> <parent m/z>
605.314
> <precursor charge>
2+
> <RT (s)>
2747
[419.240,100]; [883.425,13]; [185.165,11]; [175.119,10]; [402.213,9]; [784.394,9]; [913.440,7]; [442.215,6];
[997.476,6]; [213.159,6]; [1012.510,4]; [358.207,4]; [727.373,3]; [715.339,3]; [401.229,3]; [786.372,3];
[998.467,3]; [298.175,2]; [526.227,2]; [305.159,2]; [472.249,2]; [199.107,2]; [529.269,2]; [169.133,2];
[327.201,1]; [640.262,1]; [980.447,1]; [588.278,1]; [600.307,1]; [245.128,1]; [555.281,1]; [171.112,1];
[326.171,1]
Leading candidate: VINPADQNPNK
Conf.: high, 99%
PTMs: none | Elemental formula: C51H84N16O18 | Calculated mass: 1208.6149 Da | Cleavages seen: 7 of 10 | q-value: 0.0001 | Protein match: Uncharacterized protein (B9G79_09625, A0A1Z3NDF4) | Residues: 17-27 | Precursor neutral mass: 1208.613 Da | Order taken from the database: V1-I2, P9-K11
Identified fragments: [(185.165, "a2"), (213.159, "b2"), (327.201, "b3"), (358.207, "y3"), (442.215, "y8^2+"), (472.249, "y4"), (526.227, "int. PADQN"), (600.307, "y5"), (715.339, "y6"), (786.372, "y7"), (883.425, "y8"), (980.447, "y9-NH3"), (997.476, "y9")]
Apparently also in the isolation window: TPVEGPTPEQR, charge 2, m/z 605.81; its peaks: y1 175.119, b2 199.107, b3 298.175, y4 529.269, y6 727.373, y7 784.394, y8 913.440

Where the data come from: Sample conditions: organism: Bdellovibrio bacteriovorus; material: cells; extract: whole cell extract; method: Q Exactive, HCD, 120 min gradient. Protease used: trypsin. Fragment ions were generated by HCD.